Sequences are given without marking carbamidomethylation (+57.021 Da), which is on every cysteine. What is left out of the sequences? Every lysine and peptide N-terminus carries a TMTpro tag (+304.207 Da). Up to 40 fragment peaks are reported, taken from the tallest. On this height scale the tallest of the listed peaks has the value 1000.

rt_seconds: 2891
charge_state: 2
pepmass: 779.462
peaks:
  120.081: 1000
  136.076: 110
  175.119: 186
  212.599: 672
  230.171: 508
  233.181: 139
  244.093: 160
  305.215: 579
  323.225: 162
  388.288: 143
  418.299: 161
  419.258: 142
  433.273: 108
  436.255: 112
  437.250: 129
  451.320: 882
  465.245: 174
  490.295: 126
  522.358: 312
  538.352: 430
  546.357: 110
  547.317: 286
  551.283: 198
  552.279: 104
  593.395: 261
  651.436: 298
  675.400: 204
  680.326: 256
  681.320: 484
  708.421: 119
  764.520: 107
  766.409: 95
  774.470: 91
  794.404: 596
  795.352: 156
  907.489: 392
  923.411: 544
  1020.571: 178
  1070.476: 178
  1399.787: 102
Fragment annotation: {"451.32": "y1 +K", "538.35": "y2 +S", "651.44": "y3 +L", "764.52": "y4 +L", "465.25": "b1 +C", "552.28": "b2 +S", "681.32": "b3 +E", "794.40": "b4 +L", "907.49": "b5 +L", "1020.57": "b6 +L", "437.25": "a1", "766.41": "a4", "305.22": "tag ion"}
Proposed sequence: CSELLLSK - 99%
Mods: only the fixed ones; Monoisotopic mass: 1556.9093 Da; Explained intensity: 40%; Protein: A-kinase anchoring protein 9 (Akap9, A0A0G2K548); Taxon: Rattus norvegicus; Measured neutral mass: 1556.909 Da

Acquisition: Origin (species): Rattus norvegicus. Conditions of this sample: material: whole brain. The digesting enzyme was trypsin. Instrument: Orbitrap Fusion (fragmentation by HCD).